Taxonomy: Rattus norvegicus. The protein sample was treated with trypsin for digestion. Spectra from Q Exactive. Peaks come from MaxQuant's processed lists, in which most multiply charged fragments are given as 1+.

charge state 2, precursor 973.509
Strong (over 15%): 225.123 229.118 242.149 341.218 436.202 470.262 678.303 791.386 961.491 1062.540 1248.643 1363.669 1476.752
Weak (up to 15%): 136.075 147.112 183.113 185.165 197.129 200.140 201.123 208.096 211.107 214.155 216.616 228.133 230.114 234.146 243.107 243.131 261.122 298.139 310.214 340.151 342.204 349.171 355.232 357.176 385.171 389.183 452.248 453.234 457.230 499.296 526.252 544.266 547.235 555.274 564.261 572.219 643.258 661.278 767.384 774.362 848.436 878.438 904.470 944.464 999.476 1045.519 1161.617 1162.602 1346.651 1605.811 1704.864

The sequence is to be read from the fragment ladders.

The neutral mass is 1945.003 Da for the 2+ precursor at m/z 973.509.

y ladder, starting at 19.018 for water plus a proton, read from the C-terminus:
y1 147.112: +128.094 = K
y2 234.146: +87.034 = S
y3 349.171: +115.025 = D
y4 436.202: +87.031 = S
y5 564.261: +128.059 = Q
y6 678.303: +114.042 = N
y7 791.386: +113.083 = L/I
y8 904.470: +113.084 = L/I
y9 961.491: +57.021 = G
y10 1062.540: +101.049 = T
y11 1161.617: +99.077 = V
y12 1248.643: +87.026 = S
y13 1363.669: +115.026 = D
y14 1476.752: +113.083 = L/I
y15 1605.811: +129.059 = E
y16 1704.864: +99.053 = V
Spacing between the final y ion and MH+: 241.15 = a gap that could be L/I + Q

Here is the b series, read from the N-terminus and starting from a proton (1.007):
b2 242.149: +241.142 = a gap that could be L/I + Q
b3 341.218: +99.069 = V
b4 470.262: +129.044 = E

Putting the steps together: <gap 241.142>VELDSVTGLLNQSDSK. This is not a full sequence. L is written for L/I.

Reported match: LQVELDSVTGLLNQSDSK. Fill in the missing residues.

- LQ: calculated 241.143, observed 241.142
Calculated mass 1945.000 Da; observed 1945.003 Da.

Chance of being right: 0.99
Ion assignments: 147.11 (y1); 183.11 (internal-VT-H2O); 200.14 (internal-QV-CO); 201.12 (internal-VT); 211.11 (internal-VE-H2O); 214.16 (a2); 225.12 (b2-NH3); 228.13 (internal-QV); 229.12 (internal-VE); 234.15 (y2); 242.15 (b2); 243.11 (internal-NQ); 243.13 (internal-EL); 341.22 (b3); 342.20 (internal-VEL); 349.17 (y3); 357.18 (internal-QVE); 436.20 (y4); 452.25 (b4-H2O); 453.23 (b4-NH3); 457.23 (internal-VELD); 470.26 (b4); 547.24 (y5-NH3); 564.26 (y5); 661.28 (y6-NH3); 678.30 (y6); 767.38 (b7-H2O); 774.36 (y7-NH3); 791.39 (y7); 904.47 (y8); 944.46 (y9-NH3); 961.49 (y9); 1045.52 (y10-NH3); 1062.54 (y10); 1161.62 (y11); 1248.64 (y12); 1346.65 (y13-NH3); 1363.67 (y13); 1476.75 (y14); 1605.81 (y15); 1704.86 (y16)